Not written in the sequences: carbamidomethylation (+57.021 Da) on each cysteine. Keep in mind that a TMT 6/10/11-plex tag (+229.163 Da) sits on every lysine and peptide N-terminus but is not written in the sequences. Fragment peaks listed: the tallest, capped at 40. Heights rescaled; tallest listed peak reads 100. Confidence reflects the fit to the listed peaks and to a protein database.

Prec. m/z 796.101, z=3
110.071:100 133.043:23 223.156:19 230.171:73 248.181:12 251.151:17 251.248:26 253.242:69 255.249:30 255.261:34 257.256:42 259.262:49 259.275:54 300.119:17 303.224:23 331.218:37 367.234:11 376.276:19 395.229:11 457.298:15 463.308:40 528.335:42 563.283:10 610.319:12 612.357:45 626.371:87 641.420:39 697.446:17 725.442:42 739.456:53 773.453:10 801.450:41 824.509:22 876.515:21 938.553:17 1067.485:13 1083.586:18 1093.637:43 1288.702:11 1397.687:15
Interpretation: TPPSIVNCPSDLHIYSK
Reliability: 99%
Modified residues: only the fixed ones
Theoretical neutral mass: 2385.2768 Da
Matched intensity: 56%
Bonds covered: 12 of 16
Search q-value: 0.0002
Source protein: Uncharacterized protein (MGAL_10B058600, A0A8B6F3H4)
Location: 521-537
Organism: Mytilus galloprovincialis
Ion assignments:
110.071 100 immonium H
133.043 23 immonium C(cam)
223.156 19 y(2)-H2O++
230.171 73 cleaved tag
248.181 12 none
251.151 17 int LH
251.248 26 none
253.242 69 none
255.249 30 none
255.261 34 none
257.256 42 none
259.262 49 none
259.275 54 none
300.119 17 int PSD
303.224 23 a(1)
331.218 37 b(1)
367.234 11 none
376.276 19 y(1)
395.229 11 int PPSI
457.298 15 none
463.308 40 y(2)
528.335 42 none
563.283 10 none
610.319 12 none
612.357 45 b(4)
626.371 87 y(3)
641.420 39 none
697.446 17 a(5)
725.442 42 b(5)
739.456 53 y(4)
773.453 10 none
801.450 41 none
824.509 22 b(6)
876.515 21 y(5)
938.553 17 b(7)
1067.485 13 none
1083.586 18 none
1093.637 43 none
1288.702 11 y(9)
1397.687 15 b(11)

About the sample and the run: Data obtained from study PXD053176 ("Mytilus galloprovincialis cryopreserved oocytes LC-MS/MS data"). The origin of the sample is Mytilus galloprovincialis. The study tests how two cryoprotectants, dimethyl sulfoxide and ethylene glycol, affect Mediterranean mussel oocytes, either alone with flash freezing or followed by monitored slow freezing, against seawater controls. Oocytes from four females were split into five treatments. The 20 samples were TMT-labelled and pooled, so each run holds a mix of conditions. Sample details: material: oocytes; multiplexed conditions: seawater control, DMSO 1.5 M, ethylene glycol 1.5 M, each cryoprotectant with flash freezing or monitored slow freezing; fraction: 6. Enzymatic digestion was performed using trypsin. These spectra were measured on LTQ Orbitrap Elite.